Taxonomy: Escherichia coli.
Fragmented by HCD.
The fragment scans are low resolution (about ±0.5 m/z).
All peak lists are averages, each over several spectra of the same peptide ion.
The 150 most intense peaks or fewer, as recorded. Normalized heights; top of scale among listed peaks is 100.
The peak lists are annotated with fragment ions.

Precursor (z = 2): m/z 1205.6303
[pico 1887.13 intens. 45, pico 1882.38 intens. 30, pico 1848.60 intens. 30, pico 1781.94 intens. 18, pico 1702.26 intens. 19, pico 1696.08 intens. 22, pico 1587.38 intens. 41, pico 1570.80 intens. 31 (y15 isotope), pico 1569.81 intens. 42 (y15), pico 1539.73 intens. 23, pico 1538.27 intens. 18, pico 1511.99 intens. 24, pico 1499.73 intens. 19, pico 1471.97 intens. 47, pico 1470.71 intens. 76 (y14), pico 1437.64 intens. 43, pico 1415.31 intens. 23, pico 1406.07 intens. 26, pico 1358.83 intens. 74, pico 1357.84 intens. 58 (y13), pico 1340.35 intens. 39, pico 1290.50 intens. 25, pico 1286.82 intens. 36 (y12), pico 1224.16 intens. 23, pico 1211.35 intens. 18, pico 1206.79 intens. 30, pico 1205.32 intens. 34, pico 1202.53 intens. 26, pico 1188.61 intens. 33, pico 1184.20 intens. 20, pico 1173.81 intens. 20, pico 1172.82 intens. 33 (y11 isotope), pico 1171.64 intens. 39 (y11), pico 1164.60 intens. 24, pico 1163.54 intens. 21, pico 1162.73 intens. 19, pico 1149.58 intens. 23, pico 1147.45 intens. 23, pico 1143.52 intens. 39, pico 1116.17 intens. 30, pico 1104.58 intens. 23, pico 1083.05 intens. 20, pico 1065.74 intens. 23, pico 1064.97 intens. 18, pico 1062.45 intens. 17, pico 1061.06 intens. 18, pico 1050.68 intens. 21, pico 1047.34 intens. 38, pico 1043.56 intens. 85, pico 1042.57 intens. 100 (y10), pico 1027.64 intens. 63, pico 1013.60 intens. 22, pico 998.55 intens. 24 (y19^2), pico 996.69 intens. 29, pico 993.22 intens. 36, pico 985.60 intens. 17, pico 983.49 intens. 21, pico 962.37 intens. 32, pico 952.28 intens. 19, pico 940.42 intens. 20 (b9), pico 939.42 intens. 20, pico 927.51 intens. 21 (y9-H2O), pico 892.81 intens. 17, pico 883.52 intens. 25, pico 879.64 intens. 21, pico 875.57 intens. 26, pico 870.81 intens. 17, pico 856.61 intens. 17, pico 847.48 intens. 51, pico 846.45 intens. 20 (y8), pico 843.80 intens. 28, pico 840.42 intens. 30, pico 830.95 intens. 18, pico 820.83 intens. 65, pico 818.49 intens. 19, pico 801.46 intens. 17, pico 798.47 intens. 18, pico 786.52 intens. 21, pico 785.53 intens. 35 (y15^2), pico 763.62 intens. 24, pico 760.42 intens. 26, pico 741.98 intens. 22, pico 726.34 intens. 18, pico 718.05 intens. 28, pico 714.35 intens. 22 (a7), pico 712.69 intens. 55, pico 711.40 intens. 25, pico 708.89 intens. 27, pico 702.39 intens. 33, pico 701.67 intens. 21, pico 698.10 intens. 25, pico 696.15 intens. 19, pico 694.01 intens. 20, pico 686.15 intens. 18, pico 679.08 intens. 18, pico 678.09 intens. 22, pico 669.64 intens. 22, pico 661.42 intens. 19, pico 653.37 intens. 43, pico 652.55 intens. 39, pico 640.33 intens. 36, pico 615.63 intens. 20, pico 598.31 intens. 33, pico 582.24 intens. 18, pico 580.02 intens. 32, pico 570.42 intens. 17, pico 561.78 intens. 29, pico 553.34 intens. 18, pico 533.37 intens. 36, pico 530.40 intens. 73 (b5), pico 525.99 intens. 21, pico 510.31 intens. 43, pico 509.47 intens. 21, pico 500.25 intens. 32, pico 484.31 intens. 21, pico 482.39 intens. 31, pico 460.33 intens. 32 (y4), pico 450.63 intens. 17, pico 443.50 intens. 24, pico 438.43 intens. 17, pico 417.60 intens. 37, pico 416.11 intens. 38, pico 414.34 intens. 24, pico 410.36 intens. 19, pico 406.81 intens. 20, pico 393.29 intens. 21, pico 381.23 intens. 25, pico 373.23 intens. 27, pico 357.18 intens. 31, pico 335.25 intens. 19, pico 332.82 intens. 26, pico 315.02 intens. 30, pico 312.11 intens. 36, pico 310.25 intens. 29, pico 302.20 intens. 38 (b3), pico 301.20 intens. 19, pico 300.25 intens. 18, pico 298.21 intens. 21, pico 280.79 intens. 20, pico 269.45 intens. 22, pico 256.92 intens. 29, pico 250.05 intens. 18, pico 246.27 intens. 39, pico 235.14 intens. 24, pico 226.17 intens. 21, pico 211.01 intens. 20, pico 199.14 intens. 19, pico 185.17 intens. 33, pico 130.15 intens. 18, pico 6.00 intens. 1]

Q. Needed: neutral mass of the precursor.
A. Neutral mass: 2409.246 Da; formula: (m/z − 1.00728) × 2.

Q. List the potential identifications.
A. GLMLDPDVVIADEPVSALDVSVR
Est. probability: 0.99

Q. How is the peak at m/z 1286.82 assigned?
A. The annotation at m/z 1286.82 is y12, which stands for the last 12 residues (DEPVSALDVSVR), charge 1+.

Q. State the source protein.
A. Dipeptide transport ATP-binding protein DppF (dppF, P37313), residues 175 to 197.